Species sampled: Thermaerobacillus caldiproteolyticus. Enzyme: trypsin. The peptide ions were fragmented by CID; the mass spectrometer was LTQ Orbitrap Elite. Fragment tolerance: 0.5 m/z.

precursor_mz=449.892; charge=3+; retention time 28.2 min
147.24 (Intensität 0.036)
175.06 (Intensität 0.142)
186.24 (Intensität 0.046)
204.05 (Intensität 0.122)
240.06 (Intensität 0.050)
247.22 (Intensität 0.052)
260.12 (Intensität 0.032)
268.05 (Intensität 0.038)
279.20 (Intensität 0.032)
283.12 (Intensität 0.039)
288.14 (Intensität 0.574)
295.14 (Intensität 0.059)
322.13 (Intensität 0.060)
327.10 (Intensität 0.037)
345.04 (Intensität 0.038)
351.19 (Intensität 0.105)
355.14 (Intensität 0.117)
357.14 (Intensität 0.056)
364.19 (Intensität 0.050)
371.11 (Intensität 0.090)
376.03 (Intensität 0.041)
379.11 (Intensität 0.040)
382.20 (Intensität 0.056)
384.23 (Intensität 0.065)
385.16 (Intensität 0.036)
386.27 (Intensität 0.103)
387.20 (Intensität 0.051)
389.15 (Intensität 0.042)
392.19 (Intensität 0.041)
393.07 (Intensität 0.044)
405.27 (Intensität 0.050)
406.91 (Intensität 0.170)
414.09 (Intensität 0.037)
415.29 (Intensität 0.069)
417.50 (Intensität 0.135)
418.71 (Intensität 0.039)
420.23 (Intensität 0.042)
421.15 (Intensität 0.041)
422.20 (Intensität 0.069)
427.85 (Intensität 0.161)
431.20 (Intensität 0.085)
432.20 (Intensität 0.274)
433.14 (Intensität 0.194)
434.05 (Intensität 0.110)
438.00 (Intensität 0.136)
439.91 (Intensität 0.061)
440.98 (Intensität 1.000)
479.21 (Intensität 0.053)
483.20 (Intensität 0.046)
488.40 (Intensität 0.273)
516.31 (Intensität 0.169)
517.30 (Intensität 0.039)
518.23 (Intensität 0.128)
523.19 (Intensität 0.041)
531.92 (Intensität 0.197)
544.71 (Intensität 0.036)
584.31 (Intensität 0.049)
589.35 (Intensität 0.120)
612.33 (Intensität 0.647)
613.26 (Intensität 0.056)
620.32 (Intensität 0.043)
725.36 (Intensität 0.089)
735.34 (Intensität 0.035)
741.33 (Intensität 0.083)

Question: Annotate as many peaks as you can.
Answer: y(1) +K at 147.24, y(2) +I at 260.12, y(3) +E at 389.15, y(4) +E at 518.23, y(5) +A at 589.35, y(8)^2 +KEE at 488.40, y(9)^2 +S at 531.92, b(6)-18 at 612.33, b(7)-18 at 741.33, b(4)-18 or y(9)^3 at 355.14, b(7)-18^2 or y(3)-18 at 371.11, b(8)-18^2 or y(11)^3 at 406.91, b(6)-18 isotope at 613.26

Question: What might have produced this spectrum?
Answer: EGVSKEEAEEIK (high)